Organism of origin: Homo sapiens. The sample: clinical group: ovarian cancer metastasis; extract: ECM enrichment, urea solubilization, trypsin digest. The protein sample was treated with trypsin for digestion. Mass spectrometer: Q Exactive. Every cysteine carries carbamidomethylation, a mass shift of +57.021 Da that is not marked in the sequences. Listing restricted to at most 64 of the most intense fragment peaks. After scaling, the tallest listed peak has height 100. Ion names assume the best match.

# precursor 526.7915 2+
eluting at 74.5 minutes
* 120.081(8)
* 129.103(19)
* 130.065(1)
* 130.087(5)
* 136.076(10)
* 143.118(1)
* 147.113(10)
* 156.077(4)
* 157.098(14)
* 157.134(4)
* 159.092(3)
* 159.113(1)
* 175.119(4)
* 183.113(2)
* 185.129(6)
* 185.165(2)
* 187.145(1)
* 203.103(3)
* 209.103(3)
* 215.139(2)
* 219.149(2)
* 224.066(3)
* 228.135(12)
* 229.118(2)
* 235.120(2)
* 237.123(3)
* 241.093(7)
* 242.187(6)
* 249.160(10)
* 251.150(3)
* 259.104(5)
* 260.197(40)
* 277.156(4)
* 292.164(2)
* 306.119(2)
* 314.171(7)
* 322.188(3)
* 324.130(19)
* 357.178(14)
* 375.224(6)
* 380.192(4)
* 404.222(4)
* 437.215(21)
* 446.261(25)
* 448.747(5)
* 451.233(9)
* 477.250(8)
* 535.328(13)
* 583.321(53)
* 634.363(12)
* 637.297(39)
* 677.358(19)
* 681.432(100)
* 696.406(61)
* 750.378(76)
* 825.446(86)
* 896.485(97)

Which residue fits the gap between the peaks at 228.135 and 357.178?
It works out to 129.043, which fits glutamate (E) (residue mass 129.043).

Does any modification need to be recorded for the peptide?
Yes, the following: carbamylation on the N-terminus.

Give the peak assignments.
147.11 (y1); 260.20 (y2); 375.22 (y3); 446.26 (y4); 583.32 (y5); 292.16 (y5(2+)); 696.41 (y6); 825.45 (y7); 896.49 (y8); 448.75 (y8(2+)); 157.10 (b1); 228.14 (b2); 357.18 (b3); 130.09 (y1-NH3); 242.19 (y2-H2O); 404.22 (y7-H2O(2+)); 129.10 (a1); 209.10 (internal HA); 229.12 (internal DL); 251.15 (internal LH); 314.17 (internal AEL); 322.19 (internal LHA); 324.13 (internal HAD); 380.19 (internal ELH); 437.22 (internal LHAD); 451.23 (internal AELH)

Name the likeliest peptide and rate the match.
[Carbamyl]-LAELHADLK [high]

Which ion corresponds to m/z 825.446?
The ion y7 accounts for m/z 825.446: the last 7 residues (ELHADLK), charge 1+.